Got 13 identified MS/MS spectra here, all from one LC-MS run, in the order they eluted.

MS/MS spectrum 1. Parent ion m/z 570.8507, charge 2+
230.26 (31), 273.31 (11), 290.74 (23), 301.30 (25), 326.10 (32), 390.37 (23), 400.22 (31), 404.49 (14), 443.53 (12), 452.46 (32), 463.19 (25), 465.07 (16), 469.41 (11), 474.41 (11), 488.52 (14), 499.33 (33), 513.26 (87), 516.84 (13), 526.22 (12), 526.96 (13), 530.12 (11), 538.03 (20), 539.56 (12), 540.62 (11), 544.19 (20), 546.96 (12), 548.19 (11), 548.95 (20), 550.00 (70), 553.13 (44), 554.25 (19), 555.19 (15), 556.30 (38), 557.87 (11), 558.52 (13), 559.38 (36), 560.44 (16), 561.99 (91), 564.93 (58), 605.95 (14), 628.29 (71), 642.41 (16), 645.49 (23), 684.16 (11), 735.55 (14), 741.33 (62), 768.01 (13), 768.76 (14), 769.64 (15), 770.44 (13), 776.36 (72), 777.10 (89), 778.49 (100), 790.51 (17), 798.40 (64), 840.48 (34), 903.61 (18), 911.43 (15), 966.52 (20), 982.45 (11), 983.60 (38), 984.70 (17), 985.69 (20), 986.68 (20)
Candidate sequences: {"(+229.16)-AVVEK(+42.01)PAR": 0.99}
Modified residues: a TMT 6/10/11-plex tag on the N-terminus and acetylation on K5
Intensity explained: 30%
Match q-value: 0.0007
From protein: Pre-mRNA-splicing factor ATP-dependent RNA helicase DHX16 (DHX16, O60231)
Location: 74-81
Annotated peaks:
b1: 301.30
b2: 400.22
b3: 499.33
y4: 513.26
parent-18^2: 561.99
b4: 628.29
y5: 642.41
y6: 741.33
b5: 798.40
y7: 840.48
b7: 966.52

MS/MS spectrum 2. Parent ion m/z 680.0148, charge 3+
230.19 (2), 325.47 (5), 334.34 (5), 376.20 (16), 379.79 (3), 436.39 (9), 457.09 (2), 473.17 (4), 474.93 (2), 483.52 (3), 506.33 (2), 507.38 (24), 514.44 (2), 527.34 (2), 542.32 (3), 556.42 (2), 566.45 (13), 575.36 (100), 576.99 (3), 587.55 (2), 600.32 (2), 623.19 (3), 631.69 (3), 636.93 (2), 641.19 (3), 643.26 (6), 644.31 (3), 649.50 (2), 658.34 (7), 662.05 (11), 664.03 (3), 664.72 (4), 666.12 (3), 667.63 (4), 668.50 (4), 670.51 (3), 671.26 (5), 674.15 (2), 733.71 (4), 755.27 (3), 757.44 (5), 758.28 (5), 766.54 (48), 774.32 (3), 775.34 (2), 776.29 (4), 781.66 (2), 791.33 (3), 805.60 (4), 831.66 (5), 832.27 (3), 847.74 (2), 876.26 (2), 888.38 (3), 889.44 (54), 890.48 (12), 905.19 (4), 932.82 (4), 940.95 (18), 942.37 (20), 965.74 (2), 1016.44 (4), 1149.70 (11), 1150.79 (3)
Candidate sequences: {"(+229.16)-NANC(+57.02)SLPSC(+57.02)QK(+42.01)MK(+229.16)": 0.99}
Modified residues: a TMT 6/10/11-plex tag on the N-terminus, carbamidomethylation on C4, carbamidomethylation on C9, acetylation on K11 and a TMT 6/10/11-plex tag on K13
Intensity explained: 59%
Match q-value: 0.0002
Annotated peaks:
y1: 376.20
b6-18^2: 436.39
y2: 507.38
y7-18^2: 566.45
y7^2: 575.36
b11^2: 766.54
b5: 776.29
y4: 805.60
b6: 889.44
b6+i: 890.48
y7: 1149.70
y7+i: 1150.79

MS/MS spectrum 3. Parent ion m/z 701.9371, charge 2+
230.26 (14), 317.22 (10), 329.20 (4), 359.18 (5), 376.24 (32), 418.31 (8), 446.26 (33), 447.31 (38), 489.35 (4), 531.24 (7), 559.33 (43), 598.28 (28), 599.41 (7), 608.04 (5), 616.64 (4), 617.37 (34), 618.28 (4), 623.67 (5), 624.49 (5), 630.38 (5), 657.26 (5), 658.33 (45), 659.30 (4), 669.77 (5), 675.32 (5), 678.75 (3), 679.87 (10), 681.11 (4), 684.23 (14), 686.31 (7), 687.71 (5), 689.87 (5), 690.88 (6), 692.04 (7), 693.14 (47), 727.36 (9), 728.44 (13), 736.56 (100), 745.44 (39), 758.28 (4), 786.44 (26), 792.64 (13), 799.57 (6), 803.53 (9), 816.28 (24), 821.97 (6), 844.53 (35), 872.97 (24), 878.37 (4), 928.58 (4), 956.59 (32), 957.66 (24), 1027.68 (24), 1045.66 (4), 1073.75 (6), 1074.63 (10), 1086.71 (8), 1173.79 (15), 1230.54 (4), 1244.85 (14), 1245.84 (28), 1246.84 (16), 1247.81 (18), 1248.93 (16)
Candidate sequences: {"(+229.16)-SELVQK(+42.01)AK(+229.16)": 0.99}
Modified residues: a TMT 6/10/11-plex tag on the N-terminus, acetylation on K6 and a TMT 6/10/11-plex tag on K8
Intensity explained: 52%
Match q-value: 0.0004
From protein: 14-3-3 protein beta/alpha (YWHAB, P31946)
Location: 6-13
Annotated peaks:
b1: 317.22
y1-17: 359.18
y1: 376.24
a2: 418.31
b2: 446.26
y2: 447.31
a3: 531.24
b3: 559.33
y3: 617.37
y3+i: 618.28
a4: 630.38
b4: 658.33
b4+i: 659.30
parent-18^2: 693.14
y4-17: 728.44
y4: 745.44
b5: 786.44
y5: 844.53
a6: 928.58
b6: 956.59
y6: 957.66
b7: 1027.68
y7: 1086.71

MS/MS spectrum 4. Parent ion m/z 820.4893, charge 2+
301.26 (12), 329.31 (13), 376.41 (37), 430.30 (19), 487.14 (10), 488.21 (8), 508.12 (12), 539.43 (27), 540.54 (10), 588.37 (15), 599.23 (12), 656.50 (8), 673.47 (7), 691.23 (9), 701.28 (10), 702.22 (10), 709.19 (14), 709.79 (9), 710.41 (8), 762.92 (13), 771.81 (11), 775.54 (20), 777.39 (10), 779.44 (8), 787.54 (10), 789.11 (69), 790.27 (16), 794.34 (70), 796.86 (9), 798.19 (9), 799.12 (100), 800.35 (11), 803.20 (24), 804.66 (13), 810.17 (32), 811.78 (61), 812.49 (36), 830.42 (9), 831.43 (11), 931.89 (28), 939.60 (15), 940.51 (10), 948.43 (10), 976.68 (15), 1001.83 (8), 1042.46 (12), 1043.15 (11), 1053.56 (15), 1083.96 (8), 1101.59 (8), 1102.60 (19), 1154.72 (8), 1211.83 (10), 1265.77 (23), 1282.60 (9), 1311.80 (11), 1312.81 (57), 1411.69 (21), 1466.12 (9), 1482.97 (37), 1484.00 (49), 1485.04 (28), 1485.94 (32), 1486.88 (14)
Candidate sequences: {"(+229.16)-VTGTLETK(+42.01)YK(+229.16)": 0.99}
Modified residues: a TMT 6/10/11-plex tag on the N-terminus, acetylation on K8 and a TMT 6/10/11-plex tag on K10
Intensity explained: 22%
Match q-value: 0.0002
From protein: Non-selective voltage-gated ion channel VDAC2 (VDAC2, P45880)
Location: 65-74
Annotated peaks:
a1: 301.26
b1: 329.31
y1: 376.41
b2: 430.30
b3: 487.14
y2: 539.43
y2+i: 540.54
b4: 588.37
y9^2: 656.50
a5: 673.47
parent-18^2: 811.78
b6: 830.42
y5: 939.60
y5+i: 940.51
b8: 1101.59
y9: 1311.80

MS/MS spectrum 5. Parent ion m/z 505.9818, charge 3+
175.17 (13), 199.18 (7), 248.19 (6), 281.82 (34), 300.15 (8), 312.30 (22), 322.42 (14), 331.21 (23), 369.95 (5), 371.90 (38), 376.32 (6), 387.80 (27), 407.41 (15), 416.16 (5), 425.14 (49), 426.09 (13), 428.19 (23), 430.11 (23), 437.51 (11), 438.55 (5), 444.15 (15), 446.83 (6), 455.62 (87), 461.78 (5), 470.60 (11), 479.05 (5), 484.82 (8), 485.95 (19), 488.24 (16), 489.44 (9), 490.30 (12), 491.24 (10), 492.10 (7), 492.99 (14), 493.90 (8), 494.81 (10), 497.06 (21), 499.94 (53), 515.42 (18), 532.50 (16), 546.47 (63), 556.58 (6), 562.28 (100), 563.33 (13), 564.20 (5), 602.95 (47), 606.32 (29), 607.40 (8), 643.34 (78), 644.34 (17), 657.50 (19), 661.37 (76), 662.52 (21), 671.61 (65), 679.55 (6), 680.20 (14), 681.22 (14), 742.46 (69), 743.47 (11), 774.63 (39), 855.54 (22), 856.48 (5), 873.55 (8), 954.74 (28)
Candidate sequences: {"(+229.16)-TIAQVLVHLHR": 0.99}
Modified residues: a TMT 6/10/11-plex tag on the N-terminus
Intensity explained: 68%
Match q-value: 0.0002
From protein: Gamma-soluble NSF attachment protein (NAPG, Q99747)
Location: 197-207
Annotated peaks:
y1: 175.17
y4^2: 281.82
y2: 312.30
b1 or y5^2: 331.21
b5^2: 371.90
y6^2: 387.80
y3: 425.14
y3+i: 426.09
b6^2: 428.19
y7^2: 437.51
b2: 444.15
parent-18^3: 499.94
b3: 515.42
b8^2: 546.47
y4: 562.28
y4+i: 563.33
b9^2: 602.95
b4: 643.34
b4+i: 644.34
y5: 661.37
y5+i: 662.52
b10^2: 671.61
b5: 742.46
b5+i: 743.47
y6: 774.63
b6: 855.54
y7: 873.55
b7: 954.74

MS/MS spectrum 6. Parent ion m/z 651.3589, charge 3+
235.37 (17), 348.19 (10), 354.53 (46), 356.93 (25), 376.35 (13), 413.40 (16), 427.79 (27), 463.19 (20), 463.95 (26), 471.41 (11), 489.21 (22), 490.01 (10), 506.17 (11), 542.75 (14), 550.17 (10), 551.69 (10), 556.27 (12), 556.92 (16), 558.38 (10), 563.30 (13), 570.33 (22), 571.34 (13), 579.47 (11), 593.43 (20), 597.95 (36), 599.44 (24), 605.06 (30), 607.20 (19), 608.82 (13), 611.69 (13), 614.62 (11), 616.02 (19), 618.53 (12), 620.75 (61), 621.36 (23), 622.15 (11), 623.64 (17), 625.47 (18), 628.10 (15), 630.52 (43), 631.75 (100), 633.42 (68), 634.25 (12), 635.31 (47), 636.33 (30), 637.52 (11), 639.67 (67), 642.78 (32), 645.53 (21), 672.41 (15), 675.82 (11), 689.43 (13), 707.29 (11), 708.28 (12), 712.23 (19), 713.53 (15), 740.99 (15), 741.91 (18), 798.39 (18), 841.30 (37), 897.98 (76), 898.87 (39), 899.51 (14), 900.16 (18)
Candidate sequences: {"(+229.16)-QLVHFAWEHFRPR": 0.99}
Modified residues: a TMT 6/10/11-plex tag on the N-terminus
Intensity explained: 19%
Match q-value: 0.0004
From protein: Opioid growth factor receptor (OGFR, Q9NZT2)
Location: 269-281
Annotated peaks:
b4^2: 354.53
b5^2: 427.79
b6^2: 463.19
b7^2: 556.27
b3: 570.33
b8^2: 620.75
parent-18^3: 645.53
b9^2 or b4-18: 689.43
b4: 707.29
y5: 712.23
y6: 841.30

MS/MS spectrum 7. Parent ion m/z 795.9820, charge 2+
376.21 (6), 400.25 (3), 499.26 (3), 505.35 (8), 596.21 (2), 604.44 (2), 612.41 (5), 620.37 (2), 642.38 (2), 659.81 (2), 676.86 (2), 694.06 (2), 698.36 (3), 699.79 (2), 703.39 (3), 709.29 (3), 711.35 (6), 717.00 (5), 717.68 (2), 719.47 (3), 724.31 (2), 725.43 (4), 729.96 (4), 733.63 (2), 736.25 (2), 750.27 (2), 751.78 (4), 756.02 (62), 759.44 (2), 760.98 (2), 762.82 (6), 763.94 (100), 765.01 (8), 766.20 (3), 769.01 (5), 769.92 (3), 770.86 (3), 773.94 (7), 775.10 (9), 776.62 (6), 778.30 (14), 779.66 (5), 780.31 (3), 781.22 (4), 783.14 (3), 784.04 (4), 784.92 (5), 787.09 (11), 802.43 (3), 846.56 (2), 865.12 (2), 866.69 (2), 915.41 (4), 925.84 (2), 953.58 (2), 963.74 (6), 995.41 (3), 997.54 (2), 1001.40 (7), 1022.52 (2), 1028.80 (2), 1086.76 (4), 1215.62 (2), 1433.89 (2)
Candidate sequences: {"(+229.16)-GIVILM(+15.99)VDEK(+229.16)": 0.90}
Modified residues: a TMT 6/10/11-plex tag on the N-terminus, oxidation on M6 and a TMT 6/10/11-plex tag on K10
Intensity explained: 13%
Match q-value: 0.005
From protein: Exosome RNA helicase MTR4 (MTREX, P42285)
Location: 533-542
Annotated peaks:
y1: 376.21
b2: 400.25
b3: 499.26
y2: 505.35
b4: 612.41
y3: 620.37
y4: 719.47
b5: 725.43
parent-18^2: 787.09
b7-18: 953.58
b8: 1086.76
b9: 1215.62

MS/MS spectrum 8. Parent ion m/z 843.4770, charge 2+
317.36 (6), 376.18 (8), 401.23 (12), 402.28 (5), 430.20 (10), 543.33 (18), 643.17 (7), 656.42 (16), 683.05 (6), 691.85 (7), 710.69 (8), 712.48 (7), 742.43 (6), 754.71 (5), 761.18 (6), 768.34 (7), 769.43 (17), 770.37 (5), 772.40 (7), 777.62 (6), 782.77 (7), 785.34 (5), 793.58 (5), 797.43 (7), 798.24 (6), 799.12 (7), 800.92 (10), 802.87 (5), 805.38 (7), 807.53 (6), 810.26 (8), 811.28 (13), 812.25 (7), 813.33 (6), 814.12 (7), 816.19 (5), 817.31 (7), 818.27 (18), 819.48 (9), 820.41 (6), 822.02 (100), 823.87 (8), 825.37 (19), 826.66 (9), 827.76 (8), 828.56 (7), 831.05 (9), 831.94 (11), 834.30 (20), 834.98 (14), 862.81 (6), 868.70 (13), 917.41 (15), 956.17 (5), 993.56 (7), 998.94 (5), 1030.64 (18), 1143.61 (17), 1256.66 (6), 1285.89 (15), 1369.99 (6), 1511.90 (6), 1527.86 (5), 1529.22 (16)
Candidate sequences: {"(+229.16)-SLLLLVC(+57.02)QEPER": 0.99}
Modified residues: a TMT 6/10/11-plex tag on the N-terminus and carbamidomethylation on C7
Intensity explained: 32%
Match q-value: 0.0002
From protein: Epidermal growth factor receptor kinase substrate 8-like protein 1 (EPS8L1, Q8TE68)
Location: 118-129
Annotated peaks:
b1: 317.36
y3: 401.23
b2: 430.20
b3: 543.33
b4: 656.42
b5: 769.43
b5+i: 770.37
y6: 818.27
parent-18^2: 834.30
b6: 868.70
y7: 917.41
y8: 1030.64
y9: 1143.61
y10: 1256.66
b9: 1285.89
b11: 1511.90

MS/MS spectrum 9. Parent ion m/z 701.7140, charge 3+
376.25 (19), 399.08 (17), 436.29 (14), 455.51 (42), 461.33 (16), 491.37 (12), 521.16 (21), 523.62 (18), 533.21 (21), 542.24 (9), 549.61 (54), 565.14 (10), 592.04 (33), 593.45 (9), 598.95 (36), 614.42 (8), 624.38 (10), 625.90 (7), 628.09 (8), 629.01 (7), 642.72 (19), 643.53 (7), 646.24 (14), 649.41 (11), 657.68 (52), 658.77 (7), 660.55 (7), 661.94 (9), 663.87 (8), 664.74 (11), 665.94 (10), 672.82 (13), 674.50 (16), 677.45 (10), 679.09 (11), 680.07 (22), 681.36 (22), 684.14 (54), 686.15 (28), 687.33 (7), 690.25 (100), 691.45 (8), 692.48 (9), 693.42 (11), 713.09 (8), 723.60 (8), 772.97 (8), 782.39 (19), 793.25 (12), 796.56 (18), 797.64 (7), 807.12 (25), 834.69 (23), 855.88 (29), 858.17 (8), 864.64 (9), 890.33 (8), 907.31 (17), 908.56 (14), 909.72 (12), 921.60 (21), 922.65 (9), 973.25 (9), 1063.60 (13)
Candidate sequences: {"(+229.16)-GVLIALLMGVNNNETC(+57.02)R": 0.90}
Modified residues: a TMT 6/10/11-plex tag on the N-terminus and carbamidomethylation on C16
Intensity explained: 26%
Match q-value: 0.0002
From protein: BAG family molecular chaperone regulator 5 (BAG5, Q9UL15)
Location: 198-214
Annotated peaks:
y3: 436.29
b7^2: 455.51
b8^2: 521.16
b9^2: 549.61
y4: 565.14
b10^2: 598.95
y5: 679.09
b12^2: 713.09
y6: 793.25
b6: 796.56
b6+i: 797.64
b14^2: 834.69
y7-17: 890.33
y7: 907.31
y9: 1063.60

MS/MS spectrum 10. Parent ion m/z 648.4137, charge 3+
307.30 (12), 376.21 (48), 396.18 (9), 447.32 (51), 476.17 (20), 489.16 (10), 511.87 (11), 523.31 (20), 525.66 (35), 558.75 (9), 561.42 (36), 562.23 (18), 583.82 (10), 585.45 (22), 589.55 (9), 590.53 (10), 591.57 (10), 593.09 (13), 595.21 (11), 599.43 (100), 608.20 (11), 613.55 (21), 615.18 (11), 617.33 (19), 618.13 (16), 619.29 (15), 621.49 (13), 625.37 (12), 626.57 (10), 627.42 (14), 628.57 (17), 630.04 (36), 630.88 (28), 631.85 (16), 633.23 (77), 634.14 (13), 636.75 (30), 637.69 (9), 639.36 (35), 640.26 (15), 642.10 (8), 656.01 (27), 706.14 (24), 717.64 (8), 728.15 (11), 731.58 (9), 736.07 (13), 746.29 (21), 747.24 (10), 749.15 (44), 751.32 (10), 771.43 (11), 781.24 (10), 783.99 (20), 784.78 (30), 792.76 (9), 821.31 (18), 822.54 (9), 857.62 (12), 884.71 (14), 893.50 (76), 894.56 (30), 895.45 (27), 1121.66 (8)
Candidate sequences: {"(+229.16)-ELRPLLVFIWAK(+229.16)": 0.99}
Modified residues: a TMT 6/10/11-plex tag on the N-terminus and a TMT 6/10/11-plex tag on K12
Intensity explained: 41%
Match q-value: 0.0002
From protein: Regulatory-associated protein of mTOR (RPTOR, Q8N122)
Location: 486-497
Annotated peaks:
y1: 376.21
y2: 447.32
b6^2: 476.17
b7^2: 525.66
b8^2: 599.43
y3: 633.23
y3+i: 634.14
b9^2: 656.01
y4: 746.29
y4+i: 747.24
b10^2: 749.15
y5: 893.50
y5+i: 894.56

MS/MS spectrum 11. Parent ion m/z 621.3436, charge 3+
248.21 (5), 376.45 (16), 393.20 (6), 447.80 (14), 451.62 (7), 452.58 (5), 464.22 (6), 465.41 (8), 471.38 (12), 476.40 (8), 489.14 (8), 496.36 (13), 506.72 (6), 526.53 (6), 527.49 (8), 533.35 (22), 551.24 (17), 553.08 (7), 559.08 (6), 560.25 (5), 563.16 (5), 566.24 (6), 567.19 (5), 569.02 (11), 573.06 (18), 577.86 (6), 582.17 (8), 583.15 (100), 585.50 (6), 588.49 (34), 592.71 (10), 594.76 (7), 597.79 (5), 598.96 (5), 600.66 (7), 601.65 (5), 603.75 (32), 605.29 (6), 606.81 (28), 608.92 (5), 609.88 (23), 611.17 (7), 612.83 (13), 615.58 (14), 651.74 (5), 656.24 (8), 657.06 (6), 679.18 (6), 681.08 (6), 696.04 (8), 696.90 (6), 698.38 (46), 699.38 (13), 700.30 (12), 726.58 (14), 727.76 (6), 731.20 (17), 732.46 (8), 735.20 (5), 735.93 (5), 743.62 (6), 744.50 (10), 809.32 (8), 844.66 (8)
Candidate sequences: {"(+229.16)-LVFAAYGNVFSAFAR": 0.90}
Modified residues: a TMT 6/10/11-plex tag on the N-terminus
Intensity explained: 33%
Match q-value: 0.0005
From protein: WD repeat-containing protein 36 (WDR36, Q8NI36)
Location: 80-94
Annotated peaks:
y3: 393.20
y4: 464.22
b8^2 or y5-18: 533.35
y5: 551.24
y10^2: 566.24
b9^2: 583.15
parent-18^3: 615.58
y6: 698.38
y6+i: 699.38
b12-18^2: 726.58
b13^2: 809.32

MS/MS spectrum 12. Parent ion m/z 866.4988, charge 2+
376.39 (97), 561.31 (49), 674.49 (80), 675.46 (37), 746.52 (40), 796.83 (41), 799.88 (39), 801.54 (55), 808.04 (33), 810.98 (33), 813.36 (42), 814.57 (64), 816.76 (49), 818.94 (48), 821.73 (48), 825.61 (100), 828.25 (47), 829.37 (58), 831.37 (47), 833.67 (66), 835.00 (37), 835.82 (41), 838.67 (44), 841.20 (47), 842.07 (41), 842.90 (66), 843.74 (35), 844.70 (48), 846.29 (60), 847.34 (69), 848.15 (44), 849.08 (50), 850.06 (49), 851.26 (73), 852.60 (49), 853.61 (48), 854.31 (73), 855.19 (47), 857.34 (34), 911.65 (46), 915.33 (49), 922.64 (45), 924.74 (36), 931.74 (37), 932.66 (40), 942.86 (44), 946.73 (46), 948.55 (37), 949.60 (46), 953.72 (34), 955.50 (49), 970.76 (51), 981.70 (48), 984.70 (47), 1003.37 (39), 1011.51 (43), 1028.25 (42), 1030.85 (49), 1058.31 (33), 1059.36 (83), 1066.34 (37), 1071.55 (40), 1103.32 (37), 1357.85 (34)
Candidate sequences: {"(+229.16)-AFLIWAYFDK(+229.16)": 0.85}
Modified residues: a TMT 6/10/11-plex tag on the N-terminus and a TMT 6/10/11-plex tag on K10
Intensity explained: 12%
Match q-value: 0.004
From protein: m-AAA protease-interacting protein 1, mitochondrial (MAIP1, Q8WWC4)
Location: 128-137
Annotated peaks:
y1: 376.39
b3: 561.31
b4: 674.49
b4+i: 675.46
y4: 801.54
parent-18^2: 857.34
b6: 931.74

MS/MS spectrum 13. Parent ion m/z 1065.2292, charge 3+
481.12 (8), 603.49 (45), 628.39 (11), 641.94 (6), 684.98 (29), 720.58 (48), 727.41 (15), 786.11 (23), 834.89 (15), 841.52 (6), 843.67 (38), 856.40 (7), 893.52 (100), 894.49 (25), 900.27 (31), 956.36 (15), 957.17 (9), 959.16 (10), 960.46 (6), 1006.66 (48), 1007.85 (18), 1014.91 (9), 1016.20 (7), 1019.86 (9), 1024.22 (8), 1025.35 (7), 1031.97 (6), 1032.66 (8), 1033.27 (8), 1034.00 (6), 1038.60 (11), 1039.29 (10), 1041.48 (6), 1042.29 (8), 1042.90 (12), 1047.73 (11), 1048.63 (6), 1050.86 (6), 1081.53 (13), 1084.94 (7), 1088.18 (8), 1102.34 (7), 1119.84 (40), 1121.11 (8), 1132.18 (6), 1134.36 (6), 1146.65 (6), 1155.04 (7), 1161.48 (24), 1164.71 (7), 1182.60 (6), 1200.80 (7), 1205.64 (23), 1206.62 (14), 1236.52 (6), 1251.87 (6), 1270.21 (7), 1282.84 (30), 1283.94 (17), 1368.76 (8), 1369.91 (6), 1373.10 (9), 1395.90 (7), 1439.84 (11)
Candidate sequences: {"(+229.16)-GPLMVNSNYYAMDLLYILPTHIQAAR": 0.90}
Modified residues: a TMT 6/10/11-plex tag on the N-terminus
Intensity explained: 64%
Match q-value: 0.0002
From protein: Carnitine O-palmitoyltransferase 1, liver isoform (CPT1A, P50416)
Location: 246-271
Annotated peaks:
b9^2 or y16-18^3: 603.49
b4: 628.39
y11^2: 641.94
b10^2: 684.98
b11^2: 720.58
b5: 727.41
b12^2: 786.11
b6: 841.52
b13^2: 843.67
y22^3: 856.40
y8: 893.52
y8+i: 894.49
b14^2: 900.27
b15^2: 956.36
y9: 1006.66
y9+i: 1007.85
y10: 1119.84
b9: 1205.64
b9+i: 1206.62
y11: 1282.84
b10: 1368.76
b10+i: 1369.91
y12: 1395.90
b11: 1439.84

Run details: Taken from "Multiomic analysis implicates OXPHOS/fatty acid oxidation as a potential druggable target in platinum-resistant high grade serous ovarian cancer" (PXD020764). The sample analysed here came from Homo sapiens. Sample conditions: material: cells; health: high grade serous ovarian cancer; extract: acetyl-lysine peptide enrichment (acetylome); multiplexed conditions: cell line pairs (platinum-sensitive and resistant), carboplatin 8 h, 24 h or vehicle, plus bridge channel. Cleaved with trypsin. Instrument: Orbitrap Fusion (fragmentation by CID). Low-resolution MS/MS; allow 0.5 m/z on fragment masses.